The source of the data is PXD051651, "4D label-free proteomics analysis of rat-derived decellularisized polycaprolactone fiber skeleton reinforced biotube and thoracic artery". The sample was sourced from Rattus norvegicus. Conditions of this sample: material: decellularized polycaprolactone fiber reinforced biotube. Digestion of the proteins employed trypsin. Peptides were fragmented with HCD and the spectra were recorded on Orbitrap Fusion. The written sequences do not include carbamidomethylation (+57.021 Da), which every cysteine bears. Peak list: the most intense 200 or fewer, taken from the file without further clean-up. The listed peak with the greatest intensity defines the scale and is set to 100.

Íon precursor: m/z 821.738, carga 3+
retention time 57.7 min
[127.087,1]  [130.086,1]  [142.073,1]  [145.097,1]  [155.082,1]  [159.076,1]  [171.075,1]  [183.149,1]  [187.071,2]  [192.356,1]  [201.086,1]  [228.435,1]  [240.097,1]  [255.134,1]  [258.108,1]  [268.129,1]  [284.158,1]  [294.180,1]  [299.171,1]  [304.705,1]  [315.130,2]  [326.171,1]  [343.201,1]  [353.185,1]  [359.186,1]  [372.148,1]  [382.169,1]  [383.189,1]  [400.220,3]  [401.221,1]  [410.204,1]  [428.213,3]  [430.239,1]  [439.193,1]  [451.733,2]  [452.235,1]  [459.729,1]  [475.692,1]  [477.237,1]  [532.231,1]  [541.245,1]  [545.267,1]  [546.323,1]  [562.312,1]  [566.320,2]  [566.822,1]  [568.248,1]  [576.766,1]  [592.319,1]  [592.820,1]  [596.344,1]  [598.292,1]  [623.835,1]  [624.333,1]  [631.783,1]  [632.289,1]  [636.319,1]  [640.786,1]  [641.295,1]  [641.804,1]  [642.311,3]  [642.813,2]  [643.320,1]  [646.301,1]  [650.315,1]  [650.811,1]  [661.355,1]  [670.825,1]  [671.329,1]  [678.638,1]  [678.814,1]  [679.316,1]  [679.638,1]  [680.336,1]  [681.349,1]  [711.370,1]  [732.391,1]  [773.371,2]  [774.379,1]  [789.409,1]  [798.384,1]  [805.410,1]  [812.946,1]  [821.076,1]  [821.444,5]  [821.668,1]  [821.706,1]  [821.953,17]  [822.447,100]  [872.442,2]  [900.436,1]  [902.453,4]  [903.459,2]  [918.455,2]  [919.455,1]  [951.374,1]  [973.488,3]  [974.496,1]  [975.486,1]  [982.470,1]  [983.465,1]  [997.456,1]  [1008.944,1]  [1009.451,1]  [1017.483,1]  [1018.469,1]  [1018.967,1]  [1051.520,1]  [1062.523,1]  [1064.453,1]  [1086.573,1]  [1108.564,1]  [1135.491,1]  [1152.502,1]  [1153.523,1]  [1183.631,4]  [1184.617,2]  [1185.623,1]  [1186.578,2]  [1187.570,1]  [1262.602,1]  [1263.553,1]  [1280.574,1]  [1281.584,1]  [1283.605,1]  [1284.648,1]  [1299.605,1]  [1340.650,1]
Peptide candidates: {"QCQVEHEGLAQPLTVDLDSPAR": "90%"}
Calculated mass: 2462.1860 Da
Share of listed intensity explained: 13%
Species: Rattus norvegicus
Precursor neutral mass: 2462.192 Da
Order not shown by the fragments: Q1-L9, D16-L17, P20-R22
Labelled peaks: 343.201 (y3), 430.239 (y4), 545.267 (y5), 773.371 (y7), 872.442 (y8), 973.488 (y9), 1086.573 (y10), 1183.631 (y11), 592.319 (y11(2+)), 541.245 (b9(2+)), 1152.502 (b10), 576.766 (b10(2+)), 1280.574 (b11), 640.786 (b11(2+)), 1017.483 (b18(2+)), 428.213 (y8-NH3(2+)), 951.374 (b8-NH3), 475.692 (b8-H2O(2+)), 1064.453 (b9-NH3), 532.231 (b9-H2O(2+)), 1135.491 (b10-NH3), 568.248 (b10-NH3(2+)), 1263.553 (b11-NH3), 631.783 (b11-H2O(2+)), 592.820 (y11(2+) 13C), 632.289 (b11-H2O(2+) 13C), 774.379 (y7 13C), 974.496 (y9 13C), 1281.584 (b11 13C)